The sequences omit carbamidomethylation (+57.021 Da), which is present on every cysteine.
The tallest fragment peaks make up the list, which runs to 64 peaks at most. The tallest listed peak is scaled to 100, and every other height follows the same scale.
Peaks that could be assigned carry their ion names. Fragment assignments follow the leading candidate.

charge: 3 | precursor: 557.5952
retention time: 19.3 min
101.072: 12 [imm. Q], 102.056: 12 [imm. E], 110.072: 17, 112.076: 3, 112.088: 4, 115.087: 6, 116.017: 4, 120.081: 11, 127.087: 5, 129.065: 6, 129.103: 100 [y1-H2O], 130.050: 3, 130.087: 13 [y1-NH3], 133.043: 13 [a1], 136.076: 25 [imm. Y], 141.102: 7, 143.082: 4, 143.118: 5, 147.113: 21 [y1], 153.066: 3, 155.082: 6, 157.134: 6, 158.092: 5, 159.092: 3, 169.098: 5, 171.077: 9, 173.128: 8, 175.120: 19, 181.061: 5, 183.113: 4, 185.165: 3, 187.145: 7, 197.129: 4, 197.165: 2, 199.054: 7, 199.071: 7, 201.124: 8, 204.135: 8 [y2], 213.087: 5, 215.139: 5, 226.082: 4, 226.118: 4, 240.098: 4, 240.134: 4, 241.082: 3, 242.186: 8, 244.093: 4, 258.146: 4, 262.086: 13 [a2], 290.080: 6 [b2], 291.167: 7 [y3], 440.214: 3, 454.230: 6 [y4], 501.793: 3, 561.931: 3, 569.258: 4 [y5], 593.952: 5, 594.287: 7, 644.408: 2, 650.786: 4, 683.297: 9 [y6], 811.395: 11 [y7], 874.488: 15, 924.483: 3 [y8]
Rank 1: CEQDLTIKNDYSGK
Posterior probability: 0.99
Chemical formula: C69H111N19O27S
Theoretical neutral mass: 1669.7618 Da
Precursor error: +1.2 ppm
Explained intensity: 49%
Cleavages seen: 9 of 13
Protein: Biorientation of chromosomes in cell division protein 1-like 1 (BOD1L1, Q8NFC6)
Protein positions: 2599-2612
Taxon: Homo sapiens
Measured neutral mass: 1669.764 Da

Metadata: Taxon: Homo sapiens. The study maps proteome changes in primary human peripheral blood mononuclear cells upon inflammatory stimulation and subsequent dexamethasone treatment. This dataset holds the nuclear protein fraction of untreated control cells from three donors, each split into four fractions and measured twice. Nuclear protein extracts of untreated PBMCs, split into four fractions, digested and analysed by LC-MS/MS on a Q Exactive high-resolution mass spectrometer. Conditions of this sample: material: peripheral blood mononuclear cells; treatment: untreated control; extract: nuclear proteins; method: Q Exactive LC-MS/MS. Digest: trypsin. The data were collected using HCD fragmentation.